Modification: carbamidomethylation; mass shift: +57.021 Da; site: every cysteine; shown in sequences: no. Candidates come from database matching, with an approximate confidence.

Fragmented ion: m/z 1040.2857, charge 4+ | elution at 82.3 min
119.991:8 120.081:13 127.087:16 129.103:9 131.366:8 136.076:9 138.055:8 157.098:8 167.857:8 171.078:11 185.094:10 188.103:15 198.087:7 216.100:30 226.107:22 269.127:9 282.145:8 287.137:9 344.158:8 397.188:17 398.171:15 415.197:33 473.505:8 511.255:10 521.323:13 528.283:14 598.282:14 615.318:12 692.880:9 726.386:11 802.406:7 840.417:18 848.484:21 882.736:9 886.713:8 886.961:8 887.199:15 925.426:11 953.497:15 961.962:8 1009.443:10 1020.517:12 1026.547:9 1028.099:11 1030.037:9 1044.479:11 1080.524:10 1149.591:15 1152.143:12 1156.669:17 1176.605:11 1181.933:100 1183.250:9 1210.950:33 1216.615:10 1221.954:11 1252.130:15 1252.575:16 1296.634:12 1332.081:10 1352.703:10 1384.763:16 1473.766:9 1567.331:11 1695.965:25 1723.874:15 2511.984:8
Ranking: {"NTAGAISPPSESTGAIICKDEYEAPTIDLDPAVKEGLTVK": "90%"}
Modified residues: only the fixed ones | Elemental formula: C180H293N45O65S | Calculated mass: 4157.0726 Da | Precursor error: +9.9 ppm | Matched intensity: 58% | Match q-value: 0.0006 | Protein: Titin (TTN, A0ABM5EUM0) | Taxon: Pogona vitticeps | Residues the ladder does not order: N1-T2, P9-E11, S12-I16, I17-A24, P25-I27, D28-L29, P31-K40
Peaks accounted for: y10(2+) 521.323, y11 1156.669, y13 1384.763, y13(2+) 692.880, y16 1695.965, y16(2+) 848.484, y24(2+) 1352.703, y29(2+) 1567.331, y32(2+) 1723.874, y32(3+) 1149.591, y33(3+) 1181.933, y34(3+) 1210.950, b2 216.100, b3 287.137, b4 344.158, b5 415.197, b6 528.283, b7 615.318, y1-H2O 129.103, b2-H2O 198.087, b3-H2O 269.127, b5-H2O 397.188, b5-NH3 398.171, b6-NH3 511.255, b7-NH3 598.282, b14-H2O 1252.575, a2 188.103, internal SP-CO 157.098, internal SP 185.094, internal SPP 282.145, imm. Y 136.076

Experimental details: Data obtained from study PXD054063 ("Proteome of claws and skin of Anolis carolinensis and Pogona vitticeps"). The study's record names Anolis carolinensis and Pogona vitticeps. The sample: material: back skin. Protein cleavage by trypsin. Setup: Orbitrap Exploris 480, HCD.